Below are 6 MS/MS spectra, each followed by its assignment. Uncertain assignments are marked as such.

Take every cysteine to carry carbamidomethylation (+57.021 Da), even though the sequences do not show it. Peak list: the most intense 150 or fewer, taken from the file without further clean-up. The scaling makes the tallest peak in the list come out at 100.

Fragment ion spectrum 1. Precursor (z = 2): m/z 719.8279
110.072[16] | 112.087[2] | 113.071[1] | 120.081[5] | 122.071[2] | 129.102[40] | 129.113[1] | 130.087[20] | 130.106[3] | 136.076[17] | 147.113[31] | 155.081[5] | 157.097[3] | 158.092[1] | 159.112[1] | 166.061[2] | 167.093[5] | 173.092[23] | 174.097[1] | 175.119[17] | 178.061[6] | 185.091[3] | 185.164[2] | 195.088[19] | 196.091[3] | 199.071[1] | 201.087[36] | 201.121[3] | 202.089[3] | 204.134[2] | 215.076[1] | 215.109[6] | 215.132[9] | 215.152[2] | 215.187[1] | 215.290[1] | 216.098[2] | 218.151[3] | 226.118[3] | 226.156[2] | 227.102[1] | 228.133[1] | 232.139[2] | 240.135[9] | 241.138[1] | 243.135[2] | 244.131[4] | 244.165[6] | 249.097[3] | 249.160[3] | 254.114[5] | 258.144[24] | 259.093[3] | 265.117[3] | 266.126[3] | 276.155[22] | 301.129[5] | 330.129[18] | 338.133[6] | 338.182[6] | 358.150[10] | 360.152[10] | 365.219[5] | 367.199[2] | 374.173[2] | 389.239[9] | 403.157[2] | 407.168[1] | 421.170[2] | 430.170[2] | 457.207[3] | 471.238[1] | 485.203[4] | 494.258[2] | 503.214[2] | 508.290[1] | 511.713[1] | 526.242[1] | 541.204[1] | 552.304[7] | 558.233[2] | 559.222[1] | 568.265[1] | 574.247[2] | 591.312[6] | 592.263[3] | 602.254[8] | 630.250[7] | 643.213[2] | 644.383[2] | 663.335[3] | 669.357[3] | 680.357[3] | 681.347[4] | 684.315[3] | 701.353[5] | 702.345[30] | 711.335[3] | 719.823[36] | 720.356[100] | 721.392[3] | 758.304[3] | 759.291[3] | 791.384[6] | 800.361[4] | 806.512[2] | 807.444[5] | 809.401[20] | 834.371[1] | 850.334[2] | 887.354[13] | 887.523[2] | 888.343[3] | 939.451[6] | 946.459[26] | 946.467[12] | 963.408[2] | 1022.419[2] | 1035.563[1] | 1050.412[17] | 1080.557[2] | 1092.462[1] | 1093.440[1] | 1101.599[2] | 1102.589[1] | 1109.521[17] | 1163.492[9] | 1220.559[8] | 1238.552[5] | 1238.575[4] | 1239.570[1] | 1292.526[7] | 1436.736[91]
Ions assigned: Imm-H 110.072; y1-H2O 129.102; y1-NH3 130.087; y1-H2O isotope 130.106; Imm-Y 136.076; y1 147.113; a2 173.092; a2 isotope 174.097; b2 201.087; b2 isotope 202.089; int LE 243.135; y2-H2O 258.144; int EE 259.093; y2 276.155; int YH 301.129; b3 330.129; y3 389.239; int Q[+0.9840]QY 421.170; int EYH 430.170; y4 552.304; int YHQ[+0.9840]Q 558.233; a5 602.254; b5 630.250; y5-NH3 663.335; y5 680.357; y10++ 684.315; precursor++ 719.823; b6 759.291; y6-H2O 791.384; y6 809.401; b7 887.354; y7 946.459; a8 1022.419; b8 1050.412; y8 1109.521; b9 1163.492; y9-H2O 1220.559; y9 1238.575; y9 isotope 1239.570; b10 1292.526
Candidate: AEEYHQ[+0.9840]QYLEK
Conf.: uncertain
Lower-ranked matches: AEEYHQQ[+0.9840]YLEK, uncertain
Organism: Brachypodium distachyon

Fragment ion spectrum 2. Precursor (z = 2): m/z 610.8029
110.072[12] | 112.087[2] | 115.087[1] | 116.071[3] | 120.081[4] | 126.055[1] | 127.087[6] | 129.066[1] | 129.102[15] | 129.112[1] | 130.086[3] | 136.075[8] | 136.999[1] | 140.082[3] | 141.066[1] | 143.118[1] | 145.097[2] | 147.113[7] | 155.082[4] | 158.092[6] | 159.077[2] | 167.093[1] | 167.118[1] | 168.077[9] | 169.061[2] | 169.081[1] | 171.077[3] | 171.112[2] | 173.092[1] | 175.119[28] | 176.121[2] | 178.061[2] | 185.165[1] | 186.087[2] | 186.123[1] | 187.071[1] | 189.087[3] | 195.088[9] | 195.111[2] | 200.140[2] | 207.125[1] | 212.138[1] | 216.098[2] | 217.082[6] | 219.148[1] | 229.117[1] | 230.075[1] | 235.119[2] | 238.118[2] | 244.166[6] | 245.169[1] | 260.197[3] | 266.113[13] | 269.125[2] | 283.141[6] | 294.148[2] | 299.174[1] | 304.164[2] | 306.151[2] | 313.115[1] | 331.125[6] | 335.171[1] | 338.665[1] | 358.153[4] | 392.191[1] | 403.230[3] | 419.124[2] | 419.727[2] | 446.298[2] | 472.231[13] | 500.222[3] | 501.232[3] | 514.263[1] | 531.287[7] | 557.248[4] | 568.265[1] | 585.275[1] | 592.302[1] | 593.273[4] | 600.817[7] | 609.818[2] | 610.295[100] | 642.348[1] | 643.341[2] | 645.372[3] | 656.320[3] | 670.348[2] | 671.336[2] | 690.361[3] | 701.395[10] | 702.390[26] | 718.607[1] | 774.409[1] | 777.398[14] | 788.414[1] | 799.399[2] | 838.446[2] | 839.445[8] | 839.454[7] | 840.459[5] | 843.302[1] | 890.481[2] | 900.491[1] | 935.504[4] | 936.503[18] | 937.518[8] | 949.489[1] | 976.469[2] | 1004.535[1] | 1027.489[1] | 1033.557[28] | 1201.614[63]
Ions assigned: y1-H2O 129.102; y1-NH3 130.086; y1 147.113; a2 189.087; b2 217.082; y2 260.197; b3-H2O 313.115; b3 331.125; y4 446.298; y6 690.361; y7 777.398; y8 890.481; y9 1004.535
Candidate: TDNISDESVIK
Conf.: probable
Lower-ranked matches: -
Theoretical neutral mass: 1219.5932 Da
Organism: Brachypodium distachyon
Order not shown by the fragments: T1-D2, D6-E7, S8-V9

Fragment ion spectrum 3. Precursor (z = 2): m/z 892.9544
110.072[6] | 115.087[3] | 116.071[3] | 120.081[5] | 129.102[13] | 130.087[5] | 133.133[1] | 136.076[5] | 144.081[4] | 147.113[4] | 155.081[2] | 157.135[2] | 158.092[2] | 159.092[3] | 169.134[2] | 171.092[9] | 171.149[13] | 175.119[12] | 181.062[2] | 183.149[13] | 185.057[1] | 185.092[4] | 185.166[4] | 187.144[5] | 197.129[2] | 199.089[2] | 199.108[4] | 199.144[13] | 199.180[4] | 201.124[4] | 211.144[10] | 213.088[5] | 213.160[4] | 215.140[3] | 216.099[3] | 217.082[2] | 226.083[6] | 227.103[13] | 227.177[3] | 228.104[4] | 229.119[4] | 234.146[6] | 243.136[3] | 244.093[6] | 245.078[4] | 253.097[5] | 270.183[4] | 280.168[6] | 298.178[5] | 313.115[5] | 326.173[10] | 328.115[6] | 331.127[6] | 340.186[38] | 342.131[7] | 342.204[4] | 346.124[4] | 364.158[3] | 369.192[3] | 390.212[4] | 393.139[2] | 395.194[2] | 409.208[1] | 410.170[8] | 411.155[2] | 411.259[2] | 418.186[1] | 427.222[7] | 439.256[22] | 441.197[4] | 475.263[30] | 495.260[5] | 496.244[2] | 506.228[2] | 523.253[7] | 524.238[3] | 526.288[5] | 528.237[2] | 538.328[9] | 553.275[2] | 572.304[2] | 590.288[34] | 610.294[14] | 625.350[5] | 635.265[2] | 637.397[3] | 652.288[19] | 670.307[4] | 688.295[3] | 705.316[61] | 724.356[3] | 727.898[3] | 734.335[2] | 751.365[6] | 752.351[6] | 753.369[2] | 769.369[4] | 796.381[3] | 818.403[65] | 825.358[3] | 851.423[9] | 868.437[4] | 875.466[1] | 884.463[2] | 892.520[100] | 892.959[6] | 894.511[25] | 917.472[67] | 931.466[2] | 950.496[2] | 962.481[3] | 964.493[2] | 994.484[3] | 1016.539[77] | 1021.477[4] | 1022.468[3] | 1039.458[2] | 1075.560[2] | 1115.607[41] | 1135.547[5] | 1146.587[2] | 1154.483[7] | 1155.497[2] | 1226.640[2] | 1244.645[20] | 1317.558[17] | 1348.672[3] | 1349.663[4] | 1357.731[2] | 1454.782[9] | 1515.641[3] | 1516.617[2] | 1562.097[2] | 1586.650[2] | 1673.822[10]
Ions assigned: y1-NH3 158.092; int VV-CO 171.149; y1 175.119; int PL-CO 183.149; int SP 185.092; int VI-CO 185.166; int VV 199.144; int EV-CO 201.124; int PL 211.144; int VI 213.160; int LE-CO 215.140; a2 216.099; b2-H2O 226.083; int EV 229.119; int LE 243.136; b2 244.093; int SPL-H2O 280.168; int SPL 298.178; b3-H2O 313.115; b3 331.127; int PLE 340.186; int LEV 342.204; b4-H2O 410.170; b4-NH3 411.155; int SPLE 427.222; int PLEV 439.256; y5 475.263; b5-H2O 523.253; b5-NH3 524.238; int PLEVV 538.328; y6 590.288; int PLEVVV 637.397; b6-H2O 652.288; b6 670.307; y7-NH3 688.295; y7 705.316; y14++ 727.898; b7-H2O 751.365; b7-NH3 752.351; b7 769.369; y8 818.403; b8-NH3 851.423; b8 868.437; precursor++ 892.959; y9 917.472; b9-NH3 950.496; y10 1016.539; y11 1115.607; y12-H2O 1226.640; y12 1244.645; y13 1357.731; y14 1454.782
Candidate: ENSPLEVVVIN[+0.9840]DSGGVR
Conf.: secure
Lower-ranked matches: -
Theoretical neutral mass: 1783.8952 Da
Organism: Brachypodium distachyon
Order not shown by the fragments: E1-N2, S13-V16

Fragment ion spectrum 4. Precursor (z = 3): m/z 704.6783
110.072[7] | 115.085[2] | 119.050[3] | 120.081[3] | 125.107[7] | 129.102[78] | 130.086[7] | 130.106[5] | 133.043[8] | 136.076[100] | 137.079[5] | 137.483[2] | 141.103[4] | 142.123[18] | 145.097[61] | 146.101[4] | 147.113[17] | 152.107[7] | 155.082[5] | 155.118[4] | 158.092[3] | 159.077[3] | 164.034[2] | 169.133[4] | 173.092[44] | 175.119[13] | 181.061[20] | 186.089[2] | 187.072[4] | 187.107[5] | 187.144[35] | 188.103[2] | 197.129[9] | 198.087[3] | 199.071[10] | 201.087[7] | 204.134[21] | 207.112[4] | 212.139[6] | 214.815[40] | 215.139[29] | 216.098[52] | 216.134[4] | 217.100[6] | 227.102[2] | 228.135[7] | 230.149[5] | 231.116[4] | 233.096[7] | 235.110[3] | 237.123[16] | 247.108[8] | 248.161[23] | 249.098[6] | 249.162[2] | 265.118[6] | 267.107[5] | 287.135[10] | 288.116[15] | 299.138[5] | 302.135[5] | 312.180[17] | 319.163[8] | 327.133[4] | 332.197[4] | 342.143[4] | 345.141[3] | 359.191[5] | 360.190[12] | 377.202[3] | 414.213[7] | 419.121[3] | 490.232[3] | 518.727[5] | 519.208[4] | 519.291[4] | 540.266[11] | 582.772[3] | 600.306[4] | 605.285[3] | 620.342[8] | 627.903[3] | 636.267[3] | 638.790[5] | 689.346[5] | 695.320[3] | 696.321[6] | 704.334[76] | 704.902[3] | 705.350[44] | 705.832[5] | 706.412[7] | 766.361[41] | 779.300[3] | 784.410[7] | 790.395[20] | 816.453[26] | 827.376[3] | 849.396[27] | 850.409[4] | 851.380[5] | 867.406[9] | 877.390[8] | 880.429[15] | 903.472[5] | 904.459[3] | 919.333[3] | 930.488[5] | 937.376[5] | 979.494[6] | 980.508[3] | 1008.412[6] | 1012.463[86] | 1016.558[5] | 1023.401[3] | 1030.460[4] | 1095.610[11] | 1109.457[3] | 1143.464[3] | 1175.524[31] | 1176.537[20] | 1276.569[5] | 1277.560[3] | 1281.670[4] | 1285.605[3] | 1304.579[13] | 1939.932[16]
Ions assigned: Imm-H 110.072; y1-H2O 129.102; y1-NH3 130.086; y1-H2O isotope 130.106; a2 145.097; a2 isotope 146.101; y1 147.113; b2-H2O 155.082; b2 173.092; y2-NH3 187.107; y2 204.134; b3 288.116; y3-NH3 302.135; y3 319.163; b4-H2O 327.133; b4 345.141; y6-H2O 600.306; b12++ 605.285; y7 689.346; y8 790.395; y9 903.472; y10 1016.558; y12 1281.670; y19 1939.932
Candidate: TADGDEGGKHQLITAT[+27.9949]VADGK
Conf.: probable
Lower-ranked matches: -
Theoretical neutral mass: 2111.0131 Da
Organism: Brachypodium distachyon
Order not shown by the fragments: T1-A2, D5-K9, H10-Q11, A15-A18

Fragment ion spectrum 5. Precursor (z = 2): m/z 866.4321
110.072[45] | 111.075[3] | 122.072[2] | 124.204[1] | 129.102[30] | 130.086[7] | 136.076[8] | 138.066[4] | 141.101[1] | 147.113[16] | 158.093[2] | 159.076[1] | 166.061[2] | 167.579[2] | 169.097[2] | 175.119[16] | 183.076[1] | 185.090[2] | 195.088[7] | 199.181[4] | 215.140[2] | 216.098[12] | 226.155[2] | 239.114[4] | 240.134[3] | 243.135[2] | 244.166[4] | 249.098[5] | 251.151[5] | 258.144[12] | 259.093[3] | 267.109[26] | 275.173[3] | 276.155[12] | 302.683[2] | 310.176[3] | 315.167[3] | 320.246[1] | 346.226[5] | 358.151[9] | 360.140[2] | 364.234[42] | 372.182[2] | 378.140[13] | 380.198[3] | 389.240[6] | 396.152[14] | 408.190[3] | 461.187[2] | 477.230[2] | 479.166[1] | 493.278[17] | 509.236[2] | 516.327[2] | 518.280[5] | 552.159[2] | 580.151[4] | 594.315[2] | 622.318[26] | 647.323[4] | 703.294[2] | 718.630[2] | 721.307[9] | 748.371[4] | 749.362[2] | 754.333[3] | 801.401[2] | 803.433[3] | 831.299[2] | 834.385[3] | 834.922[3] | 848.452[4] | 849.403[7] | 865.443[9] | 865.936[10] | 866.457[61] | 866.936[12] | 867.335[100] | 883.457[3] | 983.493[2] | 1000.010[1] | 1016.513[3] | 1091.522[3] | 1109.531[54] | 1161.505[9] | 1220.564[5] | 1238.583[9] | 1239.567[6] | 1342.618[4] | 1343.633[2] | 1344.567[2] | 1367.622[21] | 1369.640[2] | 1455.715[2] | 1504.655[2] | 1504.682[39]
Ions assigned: Imm-H 110.072; Imm-H isotope 111.075; y1-H2O 129.102; y1-NH3 130.086; Imm-Y 136.076; y1 147.113; a2 199.181; int EI-CO 215.140; int HE-CO 239.114; int EI 243.135; int HE-H2O 249.098; int LH 251.151; y2-H2O 258.144; int EE 259.093; int HE 267.109; y2 276.155; b3-H2O 346.226; int TEE 360.140; b3 364.234; int HEE-H2O 378.140; y3 389.240; int HEE 396.152; int TTEE 461.187; b4 493.278; int LHEE 509.236; y4 518.280; b5 622.318; y5 647.323; int PYTTEE 721.307; y6 748.371; b8 983.493; y9-H2O 1091.522; y9 1109.531; y10-H2O 1220.564; y10 1238.583; b11 1342.618; y11 1367.622; b12 1455.715; y12 1504.682
Candidate: LLHEEPYTTEEIEK with an M+1 precursor
Conf.: secure
Lower-ranked matches: -
Theoretical neutral mass: 1729.8410 Da
Organism: Brachypodium distachyon
Order not shown by the fragments: P6-T8

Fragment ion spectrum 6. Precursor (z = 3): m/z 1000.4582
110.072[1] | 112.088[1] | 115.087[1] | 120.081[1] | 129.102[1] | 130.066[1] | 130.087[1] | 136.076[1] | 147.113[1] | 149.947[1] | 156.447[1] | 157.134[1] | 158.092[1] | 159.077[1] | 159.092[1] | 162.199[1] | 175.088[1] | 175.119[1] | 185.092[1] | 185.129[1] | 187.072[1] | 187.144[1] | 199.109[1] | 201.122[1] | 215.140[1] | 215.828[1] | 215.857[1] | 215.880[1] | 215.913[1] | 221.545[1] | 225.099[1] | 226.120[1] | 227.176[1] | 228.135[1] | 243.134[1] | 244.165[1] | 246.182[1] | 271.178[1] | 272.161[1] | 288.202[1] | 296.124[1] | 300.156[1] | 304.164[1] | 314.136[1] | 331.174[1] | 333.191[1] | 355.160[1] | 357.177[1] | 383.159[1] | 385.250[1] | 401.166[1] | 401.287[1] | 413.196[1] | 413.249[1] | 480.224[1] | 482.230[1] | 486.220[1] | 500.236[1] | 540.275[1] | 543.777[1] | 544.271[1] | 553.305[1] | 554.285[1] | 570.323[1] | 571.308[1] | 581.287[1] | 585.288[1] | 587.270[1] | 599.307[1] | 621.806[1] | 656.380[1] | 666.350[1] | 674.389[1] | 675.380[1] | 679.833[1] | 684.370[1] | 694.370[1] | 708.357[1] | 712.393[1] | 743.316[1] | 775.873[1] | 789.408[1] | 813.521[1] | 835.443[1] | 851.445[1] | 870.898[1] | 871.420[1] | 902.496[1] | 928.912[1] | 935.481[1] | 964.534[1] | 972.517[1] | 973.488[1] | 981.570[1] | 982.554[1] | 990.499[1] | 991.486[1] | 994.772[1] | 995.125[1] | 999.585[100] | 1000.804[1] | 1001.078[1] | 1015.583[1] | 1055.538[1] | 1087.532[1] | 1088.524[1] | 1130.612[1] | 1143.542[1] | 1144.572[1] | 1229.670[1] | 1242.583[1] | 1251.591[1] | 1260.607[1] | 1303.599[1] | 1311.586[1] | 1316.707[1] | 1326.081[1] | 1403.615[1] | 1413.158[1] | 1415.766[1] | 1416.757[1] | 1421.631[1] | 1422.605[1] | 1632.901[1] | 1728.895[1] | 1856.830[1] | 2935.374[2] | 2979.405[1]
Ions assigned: Imm-H 110.072; Imm-R-NH3 112.088; Imm-F 120.081; a2 129.102; y1-NH3 130.087; Imm-Y 136.076; y1 147.113; Imm-W 159.092; b3 304.164; y2 333.191; y3 480.224; b9++ 544.271; y4 581.287; b12++ 679.833; b7 835.443; b16++ 928.912; b8 972.517; precursor-NH3+++ 994.772; b9 1087.532; y8 1143.542; b21-H2O++ 1251.591; y10-H2O 1403.615; y22-H2O++ 1413.158; y10 1421.631; b16 1856.830
Candidate: VGFVFREHN[+0.9840]SSPGYYDGRYWTM[+15.9949]WK
Conf.: favoured
Lower-ranked matches: VGFVFREHN[+0.9840]SSPGYYDGRYWTMW[+15.9949]K, outside chance

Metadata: The specimen is from Brachypodium distachyon. The study looks for proteins that interact with the Brachypodium distachyon Regulator of Stress and Flowering protein (BdRFS) in healthy leaf tissue. An N-terminally His-SUMO-tagged BdRFS, truncated by its first 45 residues to make it soluble, was used as bait for co-immunoprecipitation, and the eluted proteins were identified by LC-MS/MS. The enzyme used for digestion was trypsin. The measurements were made on Q Exactive HF. The peak lists were processed by MaxQuant, which moves fragments of known charge to their 1+ m/z.